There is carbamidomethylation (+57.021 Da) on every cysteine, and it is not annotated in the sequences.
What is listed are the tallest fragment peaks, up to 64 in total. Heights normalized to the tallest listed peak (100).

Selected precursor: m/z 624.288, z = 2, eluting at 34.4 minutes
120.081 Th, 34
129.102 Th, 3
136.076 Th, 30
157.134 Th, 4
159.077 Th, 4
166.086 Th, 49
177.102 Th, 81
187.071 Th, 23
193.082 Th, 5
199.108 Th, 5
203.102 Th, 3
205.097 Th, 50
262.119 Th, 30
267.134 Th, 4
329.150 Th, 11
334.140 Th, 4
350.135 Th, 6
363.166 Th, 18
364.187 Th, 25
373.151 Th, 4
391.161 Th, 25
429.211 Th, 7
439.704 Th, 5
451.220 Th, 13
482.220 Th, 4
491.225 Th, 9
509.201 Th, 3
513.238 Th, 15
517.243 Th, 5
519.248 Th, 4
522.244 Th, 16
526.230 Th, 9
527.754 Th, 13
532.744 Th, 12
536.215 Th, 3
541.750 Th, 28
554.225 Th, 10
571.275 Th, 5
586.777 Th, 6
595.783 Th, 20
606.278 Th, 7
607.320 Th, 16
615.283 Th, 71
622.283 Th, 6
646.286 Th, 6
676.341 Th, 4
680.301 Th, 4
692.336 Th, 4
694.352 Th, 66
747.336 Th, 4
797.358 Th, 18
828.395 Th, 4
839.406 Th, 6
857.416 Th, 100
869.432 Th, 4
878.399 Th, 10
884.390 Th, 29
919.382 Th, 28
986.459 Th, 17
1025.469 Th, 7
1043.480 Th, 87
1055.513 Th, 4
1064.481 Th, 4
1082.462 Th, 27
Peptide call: GFGEYSRSPTF
How sure: 99%
Modifications: none; Chemical formula: C57H78N14O18; Explained intensity: 85%; Backbone bonds with an ion: 10 of 10; Order taken from the database: none
Marked peaks: y1 +F at 166.086; y2 +T at 267.134; y3 +P at 364.187; y4 +S at 451.220; y5 +R at 607.320; y6 +S at 694.352; y7 +Y at 857.416; y7²⁺ at 429.211; y8 +E at 986.459; y9 +G at 1043.480; y9²⁺ at 522.244; y10²⁺ +F at 595.783; b2 +GF at 205.097; b3 +G at 262.119; b4 +E at 391.161; b5 +Y at 554.225; b7 +SR at 797.358; b8 +S at 884.390; b9²⁺ +P at 491.225; b10²⁺ +T at 541.750; y6-H2O at 676.341; y7-H2O at 839.406; y9-H2O at 1025.469; y9-H2O²⁺ at 513.238; y10-H2O²⁺ at 586.777; b4-H2O at 373.151; b5-H2O at 536.215; b9-H2O²⁺ at 482.220; b10-H2O at 1064.481; b10-H2O²⁺ at 532.744; a2 at 177.102; a4 at 363.166; a5 at 526.230; prec-H2O²⁺ at 615.283; int GE-CO at 159.077; int GE at 187.071; int PT at 199.108; int FGE at 334.140; int GEY at 350.135; Imm-F at 120.081; Imm-Y at 136.076

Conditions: Conditions of this sample: run type: standard. The experiment used HCD for fragmentation. The peptides are synthetic standards.